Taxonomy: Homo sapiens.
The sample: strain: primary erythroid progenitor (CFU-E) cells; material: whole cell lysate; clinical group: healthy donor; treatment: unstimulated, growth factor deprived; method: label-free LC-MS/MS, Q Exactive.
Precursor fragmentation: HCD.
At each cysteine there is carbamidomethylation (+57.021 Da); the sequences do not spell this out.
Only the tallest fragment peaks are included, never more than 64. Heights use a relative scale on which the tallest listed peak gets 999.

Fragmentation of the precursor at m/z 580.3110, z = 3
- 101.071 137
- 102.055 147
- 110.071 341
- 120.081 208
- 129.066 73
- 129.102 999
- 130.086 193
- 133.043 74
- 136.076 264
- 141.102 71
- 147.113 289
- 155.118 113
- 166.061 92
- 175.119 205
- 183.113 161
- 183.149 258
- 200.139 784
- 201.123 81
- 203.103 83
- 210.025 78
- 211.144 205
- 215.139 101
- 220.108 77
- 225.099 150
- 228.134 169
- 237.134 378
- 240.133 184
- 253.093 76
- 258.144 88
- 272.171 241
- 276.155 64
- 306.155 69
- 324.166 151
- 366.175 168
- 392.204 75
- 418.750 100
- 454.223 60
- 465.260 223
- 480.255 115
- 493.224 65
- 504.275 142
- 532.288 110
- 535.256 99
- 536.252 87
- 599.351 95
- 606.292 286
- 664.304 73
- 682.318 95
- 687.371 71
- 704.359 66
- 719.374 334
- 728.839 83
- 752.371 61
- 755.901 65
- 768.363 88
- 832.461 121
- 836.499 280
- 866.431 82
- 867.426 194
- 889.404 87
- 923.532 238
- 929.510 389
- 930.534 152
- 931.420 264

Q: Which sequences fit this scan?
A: LDHSTQKPLIACVEK
Match probability: 99%
Next best: -

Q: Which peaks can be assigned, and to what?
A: y1-H2O (129.102), y8 (929.510), immonium H (110.071), y6 (719.374), y1 (147.113), y5 (606.292), y8++ (465.260), y1-NH3 (130.086), b3 (366.175), immonium E (102.055), y13+++ (504.275), immonium Q (101.071), y7 (832.461), y4 (535.256), b6 (682.318), y2-H2O (258.144), b5-H2O (536.252), a2 (201.123), immonium C(cam) (133.043), b6-H2O (664.304), y12++ (687.371), y13++ (755.901), y2 (276.155)